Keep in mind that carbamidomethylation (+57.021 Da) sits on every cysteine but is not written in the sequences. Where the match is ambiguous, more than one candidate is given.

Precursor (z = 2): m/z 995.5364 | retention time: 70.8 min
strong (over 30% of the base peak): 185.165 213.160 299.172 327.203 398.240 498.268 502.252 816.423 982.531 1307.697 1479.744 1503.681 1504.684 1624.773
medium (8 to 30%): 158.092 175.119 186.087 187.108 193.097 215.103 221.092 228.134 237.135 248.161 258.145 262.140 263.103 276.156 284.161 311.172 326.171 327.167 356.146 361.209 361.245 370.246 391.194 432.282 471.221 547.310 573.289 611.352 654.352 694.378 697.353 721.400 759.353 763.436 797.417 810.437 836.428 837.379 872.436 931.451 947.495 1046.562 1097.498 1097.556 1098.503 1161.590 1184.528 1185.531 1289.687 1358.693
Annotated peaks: 185.165 a2, 213.160 b2, 262.140 y2, 299.172 internal-INA, 326.171 internal-DPI, 327.203 b3, 361.209 y3, 370.246 a4, 398.240 b4, 498.268 y4, 611.352 y5, 654.352 y12++, 797.417 y7, 982.531 y9, 1097.556 y10, 1289.687 y12-H2O, 1307.697 y12, 1479.744 y14
Suggested sequence: VINALGDPIDGKGEIHVDK (99%)
Modified residues: none | Theoretical neutral mass: 1989.0531 Da | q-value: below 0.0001 | Protein: ATP synthase subunit alpha (atpA, Q8RGE0) | Precursor neutral mass: 1989.058 Da

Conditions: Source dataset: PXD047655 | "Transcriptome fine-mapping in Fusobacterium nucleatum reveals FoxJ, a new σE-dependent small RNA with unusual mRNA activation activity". Source species: Fusobacterium nucleatum subsp. nucleatum ATCC 23726. The sample: strain: ATCC 23726; material: cells; genome: NZ_CP028109.1. Proteolytic enzyme: trypsin. MS instrument: Orbitrap Fusion | fragmentation: HCD.